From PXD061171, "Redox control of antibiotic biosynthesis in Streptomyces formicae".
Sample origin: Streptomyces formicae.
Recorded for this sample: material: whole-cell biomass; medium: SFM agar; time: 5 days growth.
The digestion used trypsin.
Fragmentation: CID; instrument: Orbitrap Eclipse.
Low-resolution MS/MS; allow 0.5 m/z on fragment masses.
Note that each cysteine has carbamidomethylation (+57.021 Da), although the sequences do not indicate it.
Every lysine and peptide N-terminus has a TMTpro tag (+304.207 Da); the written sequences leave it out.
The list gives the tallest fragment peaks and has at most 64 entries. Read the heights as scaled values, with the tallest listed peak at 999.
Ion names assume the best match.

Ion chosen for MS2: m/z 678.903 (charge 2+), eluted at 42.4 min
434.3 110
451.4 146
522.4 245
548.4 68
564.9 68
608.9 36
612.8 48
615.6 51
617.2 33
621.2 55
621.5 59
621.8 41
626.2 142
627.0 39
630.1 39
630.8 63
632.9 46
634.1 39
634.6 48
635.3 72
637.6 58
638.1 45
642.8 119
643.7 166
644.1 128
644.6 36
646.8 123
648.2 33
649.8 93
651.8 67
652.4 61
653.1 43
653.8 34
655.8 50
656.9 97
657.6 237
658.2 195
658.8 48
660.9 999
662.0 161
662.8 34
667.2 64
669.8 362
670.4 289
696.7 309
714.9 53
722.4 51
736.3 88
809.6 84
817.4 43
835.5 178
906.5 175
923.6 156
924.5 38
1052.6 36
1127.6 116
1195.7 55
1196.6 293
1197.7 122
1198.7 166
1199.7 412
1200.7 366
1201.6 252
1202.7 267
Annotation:
ion	m/z
y1 +K	451.4
y2 +A	522.4
y3 +V	621.5
y4 +T	722.4
y5 +S	809.6
y6 +N	923.6
b1 +E	434.3
b2 +N	548.4
b3 +S	635.3
b4 +T	736.3
b5 +V	835.5
b6 +A	906.5
b5-18	817.4
precursor-18^2+	669.8
y6 isotope	924.5
Putative IDs:
* ENSTVAK	0.99
Chemical formula: C46[13C]14H103N11[15N]4O19 | Matched intensity: 23% | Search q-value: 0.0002 | Taxon: Streptomyces formicae | Precursor neutral mass: 1355.791 Da